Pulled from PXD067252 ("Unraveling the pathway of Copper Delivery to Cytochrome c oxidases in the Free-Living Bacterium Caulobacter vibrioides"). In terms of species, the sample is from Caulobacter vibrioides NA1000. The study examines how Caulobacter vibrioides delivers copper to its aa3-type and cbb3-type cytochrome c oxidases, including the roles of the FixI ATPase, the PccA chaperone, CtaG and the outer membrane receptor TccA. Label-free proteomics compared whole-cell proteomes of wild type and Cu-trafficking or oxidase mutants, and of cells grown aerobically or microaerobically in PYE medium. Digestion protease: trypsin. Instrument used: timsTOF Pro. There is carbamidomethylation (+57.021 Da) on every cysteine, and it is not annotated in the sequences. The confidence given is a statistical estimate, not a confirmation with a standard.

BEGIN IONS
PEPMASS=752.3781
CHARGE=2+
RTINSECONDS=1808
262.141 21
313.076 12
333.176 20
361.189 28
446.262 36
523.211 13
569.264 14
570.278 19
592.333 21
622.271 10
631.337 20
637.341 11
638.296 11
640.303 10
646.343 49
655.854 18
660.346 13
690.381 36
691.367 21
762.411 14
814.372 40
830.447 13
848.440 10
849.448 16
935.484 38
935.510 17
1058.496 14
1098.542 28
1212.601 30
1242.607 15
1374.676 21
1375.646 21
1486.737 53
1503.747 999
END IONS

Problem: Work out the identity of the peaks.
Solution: 262.141: y2, 333.176: y3, 446.262: y4, 569.264: b4, 638.296: b5-H2O, 690.381: y6, 814.372: b7, 830.447: y8-H2O, 848.440: y8, 935.484: y9, 1058.496: b9, 1098.542: y10, 1212.601: y11, 1242.607: b11, 1375.646: y12, 1503.747: p

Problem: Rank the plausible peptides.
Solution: KYNYSSAPFLADK - high

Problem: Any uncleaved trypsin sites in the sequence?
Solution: Uncut after K1; total 1.

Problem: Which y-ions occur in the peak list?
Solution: y2, y3, y4, y6, y8, y9, y10, y11 and y12.